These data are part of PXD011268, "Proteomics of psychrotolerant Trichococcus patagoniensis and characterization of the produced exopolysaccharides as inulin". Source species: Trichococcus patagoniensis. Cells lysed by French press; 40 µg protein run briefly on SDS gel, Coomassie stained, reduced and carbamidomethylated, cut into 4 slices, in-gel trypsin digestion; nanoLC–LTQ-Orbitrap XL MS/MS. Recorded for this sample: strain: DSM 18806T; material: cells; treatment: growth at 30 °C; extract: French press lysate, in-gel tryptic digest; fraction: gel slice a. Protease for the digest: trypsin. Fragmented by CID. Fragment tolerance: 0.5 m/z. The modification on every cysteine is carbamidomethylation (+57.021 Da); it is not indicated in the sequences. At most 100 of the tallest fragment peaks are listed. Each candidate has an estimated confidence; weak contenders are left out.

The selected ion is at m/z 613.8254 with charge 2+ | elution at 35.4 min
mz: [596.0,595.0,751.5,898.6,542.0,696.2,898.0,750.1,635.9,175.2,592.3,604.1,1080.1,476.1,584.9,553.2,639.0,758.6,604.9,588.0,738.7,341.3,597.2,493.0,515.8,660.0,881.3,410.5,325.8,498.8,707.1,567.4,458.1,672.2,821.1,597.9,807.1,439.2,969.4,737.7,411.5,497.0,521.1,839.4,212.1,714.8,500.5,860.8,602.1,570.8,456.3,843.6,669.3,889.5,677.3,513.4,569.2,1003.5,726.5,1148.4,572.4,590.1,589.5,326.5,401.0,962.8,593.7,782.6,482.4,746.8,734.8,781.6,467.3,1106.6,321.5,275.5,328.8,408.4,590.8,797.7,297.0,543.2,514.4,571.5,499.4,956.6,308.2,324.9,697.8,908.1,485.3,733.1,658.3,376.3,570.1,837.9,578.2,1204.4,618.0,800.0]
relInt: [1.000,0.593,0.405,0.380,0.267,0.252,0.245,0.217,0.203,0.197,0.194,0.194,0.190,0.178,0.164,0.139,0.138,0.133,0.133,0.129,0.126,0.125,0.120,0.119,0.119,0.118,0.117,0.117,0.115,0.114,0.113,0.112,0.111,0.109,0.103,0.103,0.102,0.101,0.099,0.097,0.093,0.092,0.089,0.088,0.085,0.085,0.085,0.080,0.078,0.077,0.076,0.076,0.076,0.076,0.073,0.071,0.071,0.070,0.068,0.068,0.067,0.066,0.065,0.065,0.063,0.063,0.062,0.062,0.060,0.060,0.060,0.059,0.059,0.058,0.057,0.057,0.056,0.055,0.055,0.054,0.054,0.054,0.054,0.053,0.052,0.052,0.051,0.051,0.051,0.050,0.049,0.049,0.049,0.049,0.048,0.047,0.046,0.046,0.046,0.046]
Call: GSLAFYEALQK
Conf.: 0.99
Close rivals: none in contention
Modified residues: none; Chemical formula: C57H87N13O17; Precursor mass error: +1.6 ppm; Bond coverage: 4 of 10; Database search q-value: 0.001; From protein: DNA helicase-2/ATP-dependent DNA helicase PcrA (C8U37_11446, A0A2T5IHK1); Protein's organism: Trichococcus patagoniensis
Peak labels:
ion	m/z
y6	751.5
y7	898.6
b7-18	750.1
b5	476.1
b6	639.0
y5	588.0
y7-17	881.3
b5-18	458.1
b8-18	821.1
y8	969.4
b4	328.8
y6-18	733.1